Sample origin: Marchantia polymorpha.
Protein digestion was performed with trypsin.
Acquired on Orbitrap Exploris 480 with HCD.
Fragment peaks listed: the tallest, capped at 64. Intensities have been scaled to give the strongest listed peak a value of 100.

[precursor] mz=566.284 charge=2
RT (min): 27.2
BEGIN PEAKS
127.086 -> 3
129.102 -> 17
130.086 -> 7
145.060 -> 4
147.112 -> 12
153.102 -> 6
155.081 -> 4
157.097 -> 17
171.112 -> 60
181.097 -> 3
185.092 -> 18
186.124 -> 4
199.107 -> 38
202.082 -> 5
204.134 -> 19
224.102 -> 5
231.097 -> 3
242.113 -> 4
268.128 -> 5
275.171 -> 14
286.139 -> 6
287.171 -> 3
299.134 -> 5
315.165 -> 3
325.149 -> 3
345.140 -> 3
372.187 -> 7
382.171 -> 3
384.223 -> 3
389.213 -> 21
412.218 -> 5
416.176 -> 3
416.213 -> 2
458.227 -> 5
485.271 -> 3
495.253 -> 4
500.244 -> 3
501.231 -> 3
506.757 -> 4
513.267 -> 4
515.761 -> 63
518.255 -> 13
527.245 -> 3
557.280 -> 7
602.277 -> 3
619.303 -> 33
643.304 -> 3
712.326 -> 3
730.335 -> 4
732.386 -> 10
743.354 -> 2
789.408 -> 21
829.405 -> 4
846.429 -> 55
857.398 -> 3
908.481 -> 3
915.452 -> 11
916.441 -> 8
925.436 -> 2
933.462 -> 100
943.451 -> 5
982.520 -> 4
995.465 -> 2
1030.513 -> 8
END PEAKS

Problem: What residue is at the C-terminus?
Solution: K, that is, lysine.

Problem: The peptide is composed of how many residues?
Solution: Its length is 12 residues.

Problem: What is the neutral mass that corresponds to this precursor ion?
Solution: 1130.553 Da, from (m/z − 1.00728) × 2.

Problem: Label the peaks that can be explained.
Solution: 129.10 -> y1-H2O | 130.09 -> y1-NH3 | 145.06 -> int SG | 147.11 -> y1 | 157.10 -> int PS-CO | 171.11 -> a2 | 181.10 -> b2-H2O | 185.09 -> int PS | 186.12 -> y2-H2O | 199.11 -> b2 | 202.08 -> int SGG | 204.13 -> y2 | 224.10 -> int PSG-H2O | 231.10 -> int TE | 242.11 -> int PSG | 268.13 -> b3-H2O | 275.17 -> y3 | 286.14 -> b3 | 299.13 -> int PSGG | 315.17 -> int SGGL | 325.15 -> b4-H2O | 345.14 -> int TEN | 372.19 -> y4-NH3 | 382.17 -> b5-H2O | 389.21 -> y4 | 412.22 -> int PSGGL | 416.18 -> int TENA | 458.23 -> y10-H2O++ | 485.27 -> a6 | 495.25 -> b6-H2O | 500.24 -> y5-H2O | 501.23 -> y5-NH3 | 506.76 -> y11-H2O++ | 513.27 -> b6 | 515.76 -> y11++ | 518.26 -> y5 | 557.28 -> parent-H2O++ | 602.28 -> y6-NH3 | 619.30 -> y6 | 732.39 -> y7 | 743.35 -> b8 | 789.41 -> y8 | 829.41 -> y9-NH3 | 846.43 -> y9 | 857.40 -> b9 | 915.45 -> y10-H2O | 916.44 -> y10-NH3 | 933.46 -> y10 | 1030.51 -> y11

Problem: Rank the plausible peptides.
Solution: TPSGGLTENAGK
Confidence: firm, 99%

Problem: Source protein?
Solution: protein disulfide-isomerase (AXG93_763s1270, A0A176WRD3), residues 258 to 269.

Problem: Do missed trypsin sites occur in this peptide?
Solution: No.

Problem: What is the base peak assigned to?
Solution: You are looking at y10 at m/z 933.462, which corresponds to the last 10 residues (SGGLTENAGK), charge 1+.

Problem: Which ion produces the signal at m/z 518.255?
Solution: The signal at m/z 518.255 is annotated y5: the last 5 residues (ENAGK), charge 1+.